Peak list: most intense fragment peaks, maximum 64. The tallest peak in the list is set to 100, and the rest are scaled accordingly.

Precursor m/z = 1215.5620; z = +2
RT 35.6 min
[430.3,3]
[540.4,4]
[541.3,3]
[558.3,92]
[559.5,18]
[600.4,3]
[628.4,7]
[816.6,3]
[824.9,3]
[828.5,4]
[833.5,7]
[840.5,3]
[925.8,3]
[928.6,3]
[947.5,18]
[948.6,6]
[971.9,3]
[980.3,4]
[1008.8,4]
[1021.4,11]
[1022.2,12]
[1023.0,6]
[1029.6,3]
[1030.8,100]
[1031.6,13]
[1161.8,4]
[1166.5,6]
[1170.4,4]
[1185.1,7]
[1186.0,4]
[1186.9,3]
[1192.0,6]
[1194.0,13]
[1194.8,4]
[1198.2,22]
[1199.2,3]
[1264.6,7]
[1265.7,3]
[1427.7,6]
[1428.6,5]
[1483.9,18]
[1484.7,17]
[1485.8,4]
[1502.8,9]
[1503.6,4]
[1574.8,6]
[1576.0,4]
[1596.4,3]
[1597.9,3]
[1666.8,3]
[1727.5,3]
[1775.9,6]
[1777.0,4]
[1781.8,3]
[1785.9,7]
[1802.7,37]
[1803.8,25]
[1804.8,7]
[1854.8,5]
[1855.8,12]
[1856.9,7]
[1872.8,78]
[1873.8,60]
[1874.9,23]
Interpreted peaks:
  430.3 y4
  558.3 y6 +GA
  833.5 y8 +C(cam)D
  947.5 y9 +N
  1264.6 y12 +STE
  1427.7 y13 +Y
  1574.8 y14 +F
  1802.7 y16 +PM
  1030.8 y18(2+) +TR
  628.4 b6
  1483.9 b13
  1597.9 b14 +N
  1872.8 b16 +C(cam)D
  540.4 y6-18
  1785.9 y16-17
  1854.8 b16-18
  1855.8 b16-17
  600.4 a6
  828.5 a8
  559.5 y6+i
  948.6 y9+i
  1265.7 y12+i
  1428.6 y13+i
  1484.7 b13+i
  1803.8 y16+i
  1856.9 b16-17+i
  1873.8 b16+i
Top hit: AGLETRPMFYSTENC(cam)DGAAIAR
ID confidence: probable, 90%
Modifications: carbamidomethylation on C15
Molecular formula: C102H160N30O35S2
Calculated monoisotopic mass: 2429.1104 Da
Intensity explained: 71%
Backbone bonds with an ion: 9 of 21
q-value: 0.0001
Source protein: Treble clef zinc finger domain-containing protein (TB927.1.1730, Q4GZ46)
Protein positions: 335-356
Organism: Trypanosoma brucei
Neutral mass: 2429.109 Da
Order not fixed by the main ion series: A1-E4, T5-R6, P7-M8, S11-E13, C15-D16, G17-A18, A19-R22

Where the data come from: Sample species: Trypanosoma brucei brucei TREU927. The sample: strain: TREU927; material: affinity-purified mitoribosomal small subunit assembly intermediate. Proteolytic enzyme: trypsin. Spectra were acquired on LTQ Orbitrap Elite. Fragment masses are of low resolution, good to about 0.5 m/z.